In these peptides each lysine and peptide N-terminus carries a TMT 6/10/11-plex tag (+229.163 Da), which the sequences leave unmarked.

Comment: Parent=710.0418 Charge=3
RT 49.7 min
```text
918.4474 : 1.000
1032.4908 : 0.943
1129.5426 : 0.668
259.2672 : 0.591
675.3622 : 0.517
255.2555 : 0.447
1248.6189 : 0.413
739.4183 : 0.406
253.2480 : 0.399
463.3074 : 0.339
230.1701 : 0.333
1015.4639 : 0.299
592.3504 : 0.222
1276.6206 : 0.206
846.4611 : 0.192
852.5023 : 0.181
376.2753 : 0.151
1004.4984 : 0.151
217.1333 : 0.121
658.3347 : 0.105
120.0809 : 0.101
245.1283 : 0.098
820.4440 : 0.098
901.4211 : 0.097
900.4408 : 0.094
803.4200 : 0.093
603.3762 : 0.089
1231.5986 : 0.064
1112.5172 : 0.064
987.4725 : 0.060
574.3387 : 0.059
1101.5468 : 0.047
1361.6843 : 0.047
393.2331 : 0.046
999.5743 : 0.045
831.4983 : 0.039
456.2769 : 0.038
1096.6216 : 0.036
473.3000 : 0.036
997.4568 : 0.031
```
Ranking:
1. SRSDQDNPFIFESK - 0.99
Modified residues: only the fixed ones
Elemental formula: C88[13C]8H148N22[15N]2O30
Theoretical neutral mass: 2127.1002 Da
Error: +1.6 ppm
Matched intensity: 77%
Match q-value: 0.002
Termini: one end was not made by the enzyme
Fragment matches: 376.2753 [y_1] | 463.3074 [y_2] | 592.3504 [y_3] | 739.4183 [y_4] | 852.5023 [y_5] | 999.5743 [y_6] | 1096.6216 [y_7] | 473.3000 [b_2] | 675.3622 [b_4] | 803.4200 [b_5] | 918.4474 [b_6] | 1032.4908 [b_7] | 1129.5426 [b_8] | 1276.6206 [b_9] | 574.3387 [y_3-H2O] | 456.2769 [b_2-NH3] | 658.3347 [b_4-NH3] | 900.4408 [b_6-H2O] | 901.4211 [b_6-NH3] | 1015.4639 [b_7-NH3] | 1112.5172 [b_8-NH3] | 1004.4984 [a_7] | 1101.5468 [a_8] | 1248.6189 [a_9] | 217.1333 [internal PF-CO] | 245.1283 [internal PF] | 120.0809 [F immonium] | 230.1701 [cleaved tag]

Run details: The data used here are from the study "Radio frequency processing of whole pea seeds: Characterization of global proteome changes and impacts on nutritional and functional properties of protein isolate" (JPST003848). Sample from Lathyrus oleraceus subsp. oleraceus. Sample conditions: material: seed protein isolate. For digestion, trypsin was used. Analysis was carried out on Q Exactive.